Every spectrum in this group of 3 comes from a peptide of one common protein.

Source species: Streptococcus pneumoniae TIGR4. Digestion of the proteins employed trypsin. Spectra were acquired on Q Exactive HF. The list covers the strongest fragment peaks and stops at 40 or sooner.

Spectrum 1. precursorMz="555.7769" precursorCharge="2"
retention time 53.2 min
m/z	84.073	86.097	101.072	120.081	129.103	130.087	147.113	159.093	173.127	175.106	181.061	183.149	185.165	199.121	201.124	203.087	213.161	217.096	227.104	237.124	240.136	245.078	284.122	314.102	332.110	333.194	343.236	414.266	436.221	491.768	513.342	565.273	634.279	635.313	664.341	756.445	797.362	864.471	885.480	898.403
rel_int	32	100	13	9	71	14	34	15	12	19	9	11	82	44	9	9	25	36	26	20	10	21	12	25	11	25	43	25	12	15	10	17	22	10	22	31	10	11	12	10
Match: LVTYGDEWK
How sure: very strong, 99%
Ion assignments: 86.097 = L/I immonium, 129.103 = y1-H2O, 130.087 = y1-NH3, 147.113 = y1, 159.093 = W immonium, 185.165 = a2, 213.161 = b2, 333.194 = y2, 634.279 = y5, 797.362 = y6, 898.403 = y7

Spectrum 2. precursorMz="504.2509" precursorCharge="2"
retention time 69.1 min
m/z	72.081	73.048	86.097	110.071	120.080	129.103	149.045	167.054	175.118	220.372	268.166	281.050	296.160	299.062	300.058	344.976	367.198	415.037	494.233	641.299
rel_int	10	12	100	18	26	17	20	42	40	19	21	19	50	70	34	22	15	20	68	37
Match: (pyro)-QAIAFGFDR
How sure: strong, 90%
Next best: (pyro)-QALAFGFDR (very weak, 10%)
I/L variants: identical fragment masses.
Ion assignments for the first candidate: 86.097 = L/I immonium, 120.080 = F immonium, 175.118 = y1, 268.166 = a3, 296.160 = b3, 367.198 = b4, 494.233 = y4, 641.299 = y5

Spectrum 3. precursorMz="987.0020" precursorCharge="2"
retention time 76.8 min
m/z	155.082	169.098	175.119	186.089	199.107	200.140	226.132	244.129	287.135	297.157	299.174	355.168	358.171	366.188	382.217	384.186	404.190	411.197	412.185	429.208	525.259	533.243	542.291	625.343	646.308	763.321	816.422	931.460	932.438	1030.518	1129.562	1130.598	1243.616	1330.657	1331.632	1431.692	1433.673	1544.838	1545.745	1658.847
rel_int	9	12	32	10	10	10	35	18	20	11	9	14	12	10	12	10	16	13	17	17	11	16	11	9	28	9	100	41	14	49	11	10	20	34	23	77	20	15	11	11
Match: AATANITSNVVDGLLENDR
How sure: very strong, 99%
Ion assignments: 175.119 = y1, 244.129 = b3, 287.135 = int(TAN), 297.157 = b4-H2O, 299.174 = int(ANI), 358.171 = int(ATAN), 404.190 = y3, 411.197 = b5-H2O, 412.185 = b5-NH3, 429.208 = b5, 525.259 = b6-NH3, 542.291 = b6, 646.308 = y5, 816.422 = y7, 931.460 = y8, 1030.518 = y9, 1243.616 = y11, 1330.657 = y12, 1431.692 = y13, 1658.847 = y15

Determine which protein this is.
Oligopeptide-binding protein AliA (aliA, P35592).

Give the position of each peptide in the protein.
AATANITSNVVDGLLENDR (55-73), QAIAFGFDR (340-348), LVTYGDEWK (390-398).

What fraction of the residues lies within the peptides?
The covered part amounts to 37 of 660 residues (6%).